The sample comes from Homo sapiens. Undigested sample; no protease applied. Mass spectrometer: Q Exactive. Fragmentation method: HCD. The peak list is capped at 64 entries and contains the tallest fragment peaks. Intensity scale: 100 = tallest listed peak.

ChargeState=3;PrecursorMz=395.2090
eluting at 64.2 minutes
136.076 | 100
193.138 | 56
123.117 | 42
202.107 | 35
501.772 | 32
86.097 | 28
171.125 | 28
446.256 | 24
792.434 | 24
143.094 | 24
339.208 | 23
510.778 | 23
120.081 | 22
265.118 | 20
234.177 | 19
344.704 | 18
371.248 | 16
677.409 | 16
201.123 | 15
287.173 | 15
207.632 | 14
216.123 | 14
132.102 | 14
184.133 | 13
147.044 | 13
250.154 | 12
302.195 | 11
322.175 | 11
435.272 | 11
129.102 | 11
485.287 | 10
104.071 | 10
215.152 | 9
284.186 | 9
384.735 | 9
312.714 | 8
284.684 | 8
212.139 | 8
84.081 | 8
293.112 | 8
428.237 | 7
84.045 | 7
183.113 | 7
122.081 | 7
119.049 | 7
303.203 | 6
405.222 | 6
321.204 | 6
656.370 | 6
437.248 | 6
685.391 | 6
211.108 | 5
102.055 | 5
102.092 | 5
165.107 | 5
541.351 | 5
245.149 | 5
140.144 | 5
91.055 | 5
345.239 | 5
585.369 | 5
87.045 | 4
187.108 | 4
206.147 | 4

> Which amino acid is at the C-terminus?
Phenylalanine, written F.

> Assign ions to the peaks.
y3 +LRF: 435.272
y6 +GGK: 677.409
y6²⁺: 339.208
y7 +D: 792.434
y8²⁺ +V: 446.256
y9²⁺ +E: 510.778
b2 +YE: 293.112
y8-H2O²⁺: 437.248
y9-H2O²⁺: 501.772
a2: 265.118
imm(E-H2O): 84.045
imm(K-NH3): 84.081
imm(L/I): 86.097
imm(E): 102.055
imm(F): 120.081
imm(Y): 136.076

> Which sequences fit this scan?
{"YEVDGGKLRF": "confident"}